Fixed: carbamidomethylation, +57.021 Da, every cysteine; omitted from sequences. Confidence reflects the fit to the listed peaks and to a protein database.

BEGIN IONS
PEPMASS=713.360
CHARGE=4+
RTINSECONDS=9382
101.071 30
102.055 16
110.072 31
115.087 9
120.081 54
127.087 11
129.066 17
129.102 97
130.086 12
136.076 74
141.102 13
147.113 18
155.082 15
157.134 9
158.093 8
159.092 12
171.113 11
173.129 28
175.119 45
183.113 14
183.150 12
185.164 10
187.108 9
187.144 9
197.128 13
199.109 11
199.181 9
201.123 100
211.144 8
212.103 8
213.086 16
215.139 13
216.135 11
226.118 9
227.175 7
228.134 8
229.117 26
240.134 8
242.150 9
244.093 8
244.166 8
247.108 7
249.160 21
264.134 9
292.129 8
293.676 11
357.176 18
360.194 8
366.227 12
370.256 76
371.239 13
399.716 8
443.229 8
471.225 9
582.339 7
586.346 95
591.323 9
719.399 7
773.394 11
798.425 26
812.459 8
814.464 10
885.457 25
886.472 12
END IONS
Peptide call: DLQYITVSKEELSSGDSLSPDPWKR
ID confidence: strong
PTMs: none
Molecular formula: C125H196N32O44
Calculated mass: 2849.4083 Da
Share of listed intensity explained: 40%
Protein: Afadin (AFDN, P55196)
Position in protein: 1494-1518
Taxon: Homo sapiens
Precursor neutral mass: 2849.411 Da
Labelled peaks: 201.123 = a2; 586.346 = y4; 136.076 = imm. Y; 175.119 = y1; 101.071 = imm. Q; 229.117 = b2; 798.425 = y6; 885.457 = y7; 357.176 = b3; 102.055 = imm. E; 159.092 = imm. W; 293.676 = y4++; 399.716 = y6++; 443.229 = y7++; 158.093 = y1-NH3

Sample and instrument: organism=Homo sapiens. Sample conditions: strain: HUVEC (primary human umbilical vein endothelial cells); material: endothelial cells; treatment: interleukin 1-beta; extract: cytoplasmic fraction; method: Q Exactive, data-dependent acquisition, label-free. The peptides result from digestion with trypsin. How were the ions fragmented? By HCD.